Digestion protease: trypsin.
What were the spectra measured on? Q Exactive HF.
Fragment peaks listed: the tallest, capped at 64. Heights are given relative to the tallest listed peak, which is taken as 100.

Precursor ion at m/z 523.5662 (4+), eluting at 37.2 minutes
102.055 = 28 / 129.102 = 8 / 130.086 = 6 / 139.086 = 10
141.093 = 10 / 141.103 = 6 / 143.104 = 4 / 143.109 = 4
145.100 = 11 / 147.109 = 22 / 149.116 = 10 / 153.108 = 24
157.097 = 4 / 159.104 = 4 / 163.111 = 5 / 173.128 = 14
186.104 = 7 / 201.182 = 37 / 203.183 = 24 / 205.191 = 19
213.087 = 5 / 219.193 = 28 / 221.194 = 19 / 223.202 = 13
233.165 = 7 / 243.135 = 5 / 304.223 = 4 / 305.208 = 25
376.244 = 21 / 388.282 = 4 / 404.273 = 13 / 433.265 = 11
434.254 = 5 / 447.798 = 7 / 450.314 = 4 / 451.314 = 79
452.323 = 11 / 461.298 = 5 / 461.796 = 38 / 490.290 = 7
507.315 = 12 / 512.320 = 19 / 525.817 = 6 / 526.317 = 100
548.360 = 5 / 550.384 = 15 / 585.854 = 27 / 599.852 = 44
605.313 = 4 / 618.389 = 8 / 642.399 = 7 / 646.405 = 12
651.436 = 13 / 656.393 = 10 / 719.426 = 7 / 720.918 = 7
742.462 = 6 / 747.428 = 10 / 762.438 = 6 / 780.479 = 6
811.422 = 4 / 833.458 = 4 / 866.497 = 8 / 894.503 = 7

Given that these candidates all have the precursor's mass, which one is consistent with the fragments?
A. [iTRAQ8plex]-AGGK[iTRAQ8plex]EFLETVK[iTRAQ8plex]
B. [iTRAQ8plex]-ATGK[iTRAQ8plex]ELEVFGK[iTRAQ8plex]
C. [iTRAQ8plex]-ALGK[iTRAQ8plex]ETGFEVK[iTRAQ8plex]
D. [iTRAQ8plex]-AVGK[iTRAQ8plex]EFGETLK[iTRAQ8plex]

Chosen: A ([iTRAQ8plex]-AGGK[iTRAQ8plex]EFLETVK[iTRAQ8plex]).

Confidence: very high
Identified fragments: 451.314 = y1, 550.384 = y2, 651.436 = y3, 780.479 = y4, 376.244 = b1, 433.265 = b2, 490.290 = b3, 461.796 = b4^2+, 526.317 = b5^2+, 599.852 = b6^2+, 656.393 = b7^2+, 720.918 = b8^2+, 762.438 = b9-18^2+, 102.055 = immonium E, 305.208 = cleaved tag